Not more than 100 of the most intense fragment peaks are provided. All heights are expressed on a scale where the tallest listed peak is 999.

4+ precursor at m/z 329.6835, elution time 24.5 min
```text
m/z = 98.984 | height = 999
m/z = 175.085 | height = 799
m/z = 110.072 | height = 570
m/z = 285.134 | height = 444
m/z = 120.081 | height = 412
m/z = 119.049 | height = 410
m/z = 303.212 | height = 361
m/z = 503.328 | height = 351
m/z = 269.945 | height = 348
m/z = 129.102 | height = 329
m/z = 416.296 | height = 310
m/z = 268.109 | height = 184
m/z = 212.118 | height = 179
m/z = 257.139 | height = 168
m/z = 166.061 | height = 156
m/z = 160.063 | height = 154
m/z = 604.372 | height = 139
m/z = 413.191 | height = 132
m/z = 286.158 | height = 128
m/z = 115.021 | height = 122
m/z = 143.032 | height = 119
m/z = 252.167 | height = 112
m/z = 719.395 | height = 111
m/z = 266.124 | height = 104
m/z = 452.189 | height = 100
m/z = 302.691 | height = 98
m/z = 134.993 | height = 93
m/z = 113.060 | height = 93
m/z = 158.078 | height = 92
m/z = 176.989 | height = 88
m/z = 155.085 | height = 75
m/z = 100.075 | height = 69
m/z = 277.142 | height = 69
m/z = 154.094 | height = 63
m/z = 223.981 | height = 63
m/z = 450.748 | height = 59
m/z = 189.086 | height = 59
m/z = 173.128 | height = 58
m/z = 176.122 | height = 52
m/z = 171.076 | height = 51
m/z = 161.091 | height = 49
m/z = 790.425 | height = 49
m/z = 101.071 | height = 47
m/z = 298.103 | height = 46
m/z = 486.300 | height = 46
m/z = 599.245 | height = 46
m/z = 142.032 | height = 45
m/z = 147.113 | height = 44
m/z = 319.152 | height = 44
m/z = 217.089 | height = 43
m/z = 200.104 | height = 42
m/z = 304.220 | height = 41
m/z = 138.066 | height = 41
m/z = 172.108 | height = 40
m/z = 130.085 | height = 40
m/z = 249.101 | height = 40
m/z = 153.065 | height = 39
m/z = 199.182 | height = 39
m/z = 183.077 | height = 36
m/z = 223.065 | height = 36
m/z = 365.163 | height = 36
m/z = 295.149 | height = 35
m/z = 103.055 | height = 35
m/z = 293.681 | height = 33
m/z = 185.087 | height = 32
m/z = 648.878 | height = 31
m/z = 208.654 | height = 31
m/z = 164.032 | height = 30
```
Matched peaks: 303.212: y2; 416.296: y3; 208.654: y3++; 503.328: y4; 252.167: y4++; 604.372: y5; 302.691: y5++; 719.395: y6; 486.300: y4-NH3; 293.681: y5-H2O++; 450.748: y8-H2O++; 413.191: int(FHQ); 452.189: int(HQAD); 101.071: immonium Q; 110.072: immonium H; 120.081: immonium F
Best match: IFHQADTSLKR (almost certain, 99%)
Molecular formula: C58H94N18O17
Bonds covered: 5 of 10
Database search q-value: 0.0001
Source protein: Long-chain-fatty-acid--CoA ligase 6 (Acsl6, Q91WC3)
Protein positions: 377-387
Organism: Mus musculus

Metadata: Origin (species): Mus musculus. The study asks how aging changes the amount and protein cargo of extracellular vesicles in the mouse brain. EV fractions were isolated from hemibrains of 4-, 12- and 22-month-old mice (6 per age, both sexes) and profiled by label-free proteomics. The sample: strain: C57BL/6J; material: brain extracellular vesicles. The peptides result from digestion with trypsin. Data acquired on Q Exactive HF.